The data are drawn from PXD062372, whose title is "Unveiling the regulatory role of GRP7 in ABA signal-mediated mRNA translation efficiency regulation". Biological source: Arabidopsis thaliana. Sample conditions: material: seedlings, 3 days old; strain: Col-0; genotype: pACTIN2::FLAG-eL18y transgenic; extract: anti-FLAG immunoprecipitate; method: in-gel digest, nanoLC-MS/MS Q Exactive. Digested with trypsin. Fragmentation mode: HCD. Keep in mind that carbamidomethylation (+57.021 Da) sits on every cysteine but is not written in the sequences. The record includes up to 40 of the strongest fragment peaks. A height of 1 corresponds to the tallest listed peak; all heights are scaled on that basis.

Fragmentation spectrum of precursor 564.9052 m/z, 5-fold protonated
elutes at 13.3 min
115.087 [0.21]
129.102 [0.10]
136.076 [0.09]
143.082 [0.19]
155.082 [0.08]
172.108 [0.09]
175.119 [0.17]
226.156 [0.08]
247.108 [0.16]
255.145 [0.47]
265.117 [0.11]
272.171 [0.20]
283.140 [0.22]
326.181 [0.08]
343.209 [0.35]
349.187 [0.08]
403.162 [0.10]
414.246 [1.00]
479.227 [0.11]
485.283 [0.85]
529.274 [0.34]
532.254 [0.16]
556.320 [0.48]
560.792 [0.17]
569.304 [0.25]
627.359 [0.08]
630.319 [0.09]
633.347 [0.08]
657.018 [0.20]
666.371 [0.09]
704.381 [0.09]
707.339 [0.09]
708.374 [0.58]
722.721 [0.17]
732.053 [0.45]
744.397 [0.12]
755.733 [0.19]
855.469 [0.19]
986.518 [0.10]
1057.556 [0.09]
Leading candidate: RKEDTPKPGQPGQAPRPAGPGAAAAAAPR [0.90]
Modified residues: none
Calculated mass: 2819.4903 Da
Explained intensity: 80%
Source protein: Small ribosomal subunit protein eS26z (RPS26B, Q8LPJ7)
Organism: Arabidopsis thaliana
Stretches of unproven order: R1-E3, P6-K7, P8-Q10, P11-G19, P20-G21
Annotated peaks:
ion	m/z
int. AA-28	115.09
int. AA	143.08
int. PG	155.08
y3(2+)	172.11
y1	175.12
int. PK	226.16
y2-17	255.15
y2	272.17
int. PGQ	283.14
y3-17	326.18
y3	343.21
b3	414.25
y5	485.28
b4	529.27
y6	556.32
b10-17(2+)	560.79
b10(2+)	569.30
y7	627.36
b5	630.32
b19(3+)	657.02
b21(3+)	708.37
b22(3+)	732.05
b23(3+)	755.73
b7	855.47